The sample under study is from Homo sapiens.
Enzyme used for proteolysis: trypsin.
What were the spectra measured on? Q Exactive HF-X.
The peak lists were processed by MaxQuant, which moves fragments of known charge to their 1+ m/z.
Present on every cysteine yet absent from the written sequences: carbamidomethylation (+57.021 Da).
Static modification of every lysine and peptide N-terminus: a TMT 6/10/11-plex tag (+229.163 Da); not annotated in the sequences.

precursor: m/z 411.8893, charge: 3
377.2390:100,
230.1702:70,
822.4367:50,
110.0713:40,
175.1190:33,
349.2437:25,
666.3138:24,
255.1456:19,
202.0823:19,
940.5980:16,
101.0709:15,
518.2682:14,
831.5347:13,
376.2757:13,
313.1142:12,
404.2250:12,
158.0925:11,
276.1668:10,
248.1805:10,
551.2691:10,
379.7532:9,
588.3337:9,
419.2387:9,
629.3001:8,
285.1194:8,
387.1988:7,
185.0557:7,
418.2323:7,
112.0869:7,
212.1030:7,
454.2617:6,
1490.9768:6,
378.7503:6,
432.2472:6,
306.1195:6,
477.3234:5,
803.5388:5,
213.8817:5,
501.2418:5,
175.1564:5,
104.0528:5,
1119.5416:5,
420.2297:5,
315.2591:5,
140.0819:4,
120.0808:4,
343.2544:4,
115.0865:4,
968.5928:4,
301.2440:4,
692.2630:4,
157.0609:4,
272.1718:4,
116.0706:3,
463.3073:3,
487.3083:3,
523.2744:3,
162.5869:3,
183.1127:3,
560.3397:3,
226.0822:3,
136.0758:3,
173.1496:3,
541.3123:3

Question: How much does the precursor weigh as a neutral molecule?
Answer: 1232.646 Da, obtained as 3 × (m/z − 1.00728).

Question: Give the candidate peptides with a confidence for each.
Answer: FPNQNQTR (prob. 0.99)

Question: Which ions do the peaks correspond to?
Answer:
mz,ion
377.2390,b1
230.1702,tag ion
175.1190,y1
349.2437,a1
101.0709,immonium Q
518.2682,y4
404.2250,y3
158.0925,y1-NH3
276.1668,y2
588.3337,b3
629.3001,y5-NH3
387.1988,y3-NH3
112.0869,immonium R-NH3
501.2418,y4-NH3
120.0808,immonium F
560.3397,a3

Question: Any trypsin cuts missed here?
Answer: Zero.

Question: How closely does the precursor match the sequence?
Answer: Taking 411.8894 as the calculated m/z, the error equals -0.3 ppm.

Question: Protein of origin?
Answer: Cytochrome c oxidase subunit 6B1 (COX6B1, P14854), residues 21 to 28.